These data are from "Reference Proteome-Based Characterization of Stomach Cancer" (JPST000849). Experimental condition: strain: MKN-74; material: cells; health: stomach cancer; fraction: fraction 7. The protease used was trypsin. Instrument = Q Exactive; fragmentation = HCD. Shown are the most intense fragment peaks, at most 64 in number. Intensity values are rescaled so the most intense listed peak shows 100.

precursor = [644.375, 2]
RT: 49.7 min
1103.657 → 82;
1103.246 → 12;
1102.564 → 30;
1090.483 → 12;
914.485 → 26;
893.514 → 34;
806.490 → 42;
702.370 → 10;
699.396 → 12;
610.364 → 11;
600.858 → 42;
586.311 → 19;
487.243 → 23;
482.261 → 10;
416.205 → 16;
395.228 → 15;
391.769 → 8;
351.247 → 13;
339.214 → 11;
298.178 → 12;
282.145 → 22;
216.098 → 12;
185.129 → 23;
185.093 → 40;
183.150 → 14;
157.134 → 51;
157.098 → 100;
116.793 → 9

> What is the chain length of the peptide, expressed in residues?
Residue count: 13.

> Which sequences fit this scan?
SPPLSPVGTTPVK[+8.0142] (confidence 0.99)

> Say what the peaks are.
157.10 (a_2+), 185.09 (b_2+), 282.15 (b_3+), 298.18 (int(PLS)), 351.25 (y_3+), 395.23 (b_4+), 482.26 (b_5+), 600.86 (y_12++), 610.36 (y_6+), 806.49 (y_8+), 893.51 (y_9+), 1103.66 (y_11+)

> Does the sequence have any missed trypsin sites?
Zero missed sites.

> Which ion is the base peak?
Ion a_2+ is the peak at m/z 157.098: the first 2 residues (SP), charge 1+, minus CO.